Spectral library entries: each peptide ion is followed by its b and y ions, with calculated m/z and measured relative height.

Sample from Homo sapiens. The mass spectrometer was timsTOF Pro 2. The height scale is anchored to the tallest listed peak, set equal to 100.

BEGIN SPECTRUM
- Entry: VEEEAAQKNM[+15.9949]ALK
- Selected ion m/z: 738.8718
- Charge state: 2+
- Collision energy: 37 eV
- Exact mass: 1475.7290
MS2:
pic 331.234 / 49 <y3>
pic 358.161 / 100 <b3>
pic 478.269 / 49 <y4>
pic 487.203 / 57 <b4>
pic 558.241 / 42 <b5>
pic 592.312 / 63 <y5>
pic 629.278 / 12 <b6>
pic 720.407 / 16 <y6>
pic 757.336 / 12 <b7>
pic 848.466 / 51 <y7>
pic 885.431 / 25 <b8>
pic 919.503 / 53 <y8>
pic 990.540 / 31 <y9>
pic 999.474 / 78 <b9>
pic 1119.583 / 34 <y10>
pic 1146.510 / 31 <b10>
pic 1248.625 / 30 <y11>
pic 1330.631 / 28 <b12>
END SPECTRUM

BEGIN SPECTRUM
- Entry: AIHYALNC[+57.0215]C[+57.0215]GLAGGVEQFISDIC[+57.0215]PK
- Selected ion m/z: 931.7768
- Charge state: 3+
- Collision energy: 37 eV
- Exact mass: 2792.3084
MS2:
pic 244.166 / 34 <y2>
pic 322.187 / 11 <b3>
pic 392.211 / 11 <b7²⁺>
pic 404.196 / 59 <y3>
pic 416.715 / 11 <y7²⁺>
pic 472.226 / 11 <b8²⁺>
pic 485.251 / 19 <b4>
pic 490.250 / 11 <y8²⁺>
pic 517.280 / 32 <y4>
pic 552.242 / 31 <b9²⁺>
pic 554.279 / 14 <y9²⁺>
pic 556.288 / 30 <b5>
pic 580.752 / 62 <b10²⁺>
pic 618.800 / 20 <y10²⁺>
pic 632.307 / 28 <y5>
pic 637.294 / 29 <b11²⁺>
pic 668.334 / 6 <y11²⁺>
pic 669.372 / 36 <b6>
pic 672.813 / 36 <b12²⁺>
pic 696.845 / 3 <y12²⁺>
pic 701.324 / 20 <b13²⁺>
pic 719.339 / 82 <y6>
pic 725.356 / 13 <y13²⁺>
pic 729.834 / 31 <b14²⁺>
pic 760.874 / 10 <y14²⁺>
pic 779.369 / 23 <b15²⁺>
pic 783.415 / 18 <b7>
pic 817.416 / 19 <y15²⁺>
pic 832.423 / 100 <y7>
pic 843.890 / 11 <b16²⁺>
pic 845.927 / 13 <y16²⁺>
pic 907.919 / 11 <b17²⁺>
pic 925.942 / 15 <y17²⁺>
pic 943.445 / 10 <b8>
pic 979.492 / 38 <y8>
pic 981.453 / 17 <b18²⁺>
pic 1005.958 / 21 <y18²⁺>
pic 1037.995 / 18 <b19²⁺>
pic 1062.979 / 16 <y19²⁺>
pic 1081.511 / 10 <b20²⁺>
pic 1103.476 / 8 <b9>
pic 1107.550 / 32 <y9>
pic 1119.521 / 2 <y20²⁺>
pic 1139.025 / 10 <b21²⁺>
pic 1160.498 / 11 <b10>
pic 1195.567 / 13 <b22²⁺>
pic 1236.571 / 32 <y22²⁺>
pic 1236.593 / 47 <y10>
pic 1273.582 / 20 <b11>
pic 1275.582 / 6 <b23²⁺>
pic 1335.661 / 7 <y11>
pic 1344.619 / 9 <b12>
pic 1392.683 / 14 <y12>
pic 1401.640 / 11 <b13>
pic 1449.704 / 28 <y13>
pic 1458.662 / 3 <b14>
pic 1520.741 / 9 <y14>
pic 1557.730 / 7 <b15>
pic 1633.825 / 8 <y15>
pic 1686.773 / 16 <b16>
END SPECTRUM

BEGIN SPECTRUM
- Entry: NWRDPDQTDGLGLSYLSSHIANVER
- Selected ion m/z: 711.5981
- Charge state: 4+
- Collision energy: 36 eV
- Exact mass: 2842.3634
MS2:
pic 301.130 / 33 <b2>
pic 335.159 / 31 <b5²⁺>
pic 392.672 / 33 <b6²⁺>
pic 419.730 / 6 <y7²⁺>
pic 456.702 / 28 <b7²⁺>
pic 457.231 / 30 <b3>
pic 506.762 / 33 <y9²⁺>
pic 507.225 / 46 <b8²⁺>
pic 517.273 / 7 <y4>
pic 563.304 / 15 <y10²⁺>
pic 564.739 / 31 <b9²⁺>
pic 572.258 / 37 <b4>
pic 588.310 / 69 <y5>
pic 644.836 / 100 <y11²⁺>
pic 669.310 / 16 <b5>
pic 678.302 / 14 <b12²⁺>
pic 688.352 / 51 <y12²⁺>
pic 701.394 / 13 <y6>
pic 744.894 / 22 <y13²⁺>
pic 773.405 / 54 <y14²⁺>
pic 784.337 / 25 <b6>
pic 829.947 / 8 <y15²⁺>
pic 838.453 / 28 <y7>
pic 858.457 / 30 <y16²⁺>
pic 912.396 / 27 <b7>
pic 925.485 / 28 <y8>
pic 1012.517 / 23 <y9>
pic 1030.524 / 14 <y19²⁺>
pic 1125.601 / 14 <y10>
pic 1128.470 / 22 <b9>
pic 1185.492 / 7 <b10>
pic 1288.664 / 27 <y11>
pic 1298.576 / 7 <b11>
pic 1355.597 / 15 <b12>
pic 1375.696 / 13 <y12>
END SPECTRUM

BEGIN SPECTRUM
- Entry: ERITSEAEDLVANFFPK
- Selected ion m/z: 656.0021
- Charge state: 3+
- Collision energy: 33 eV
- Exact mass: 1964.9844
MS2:
pic 244.166 / 34 <y2>
pic 391.234 / 30 <y3>
pic 516.236 / 93 <b9²⁺>
pic 652.345 / 100 <y5>
pic 787.394 / 37 <b7>
pic 1031.464 / 70 <b9>
END SPECTRUM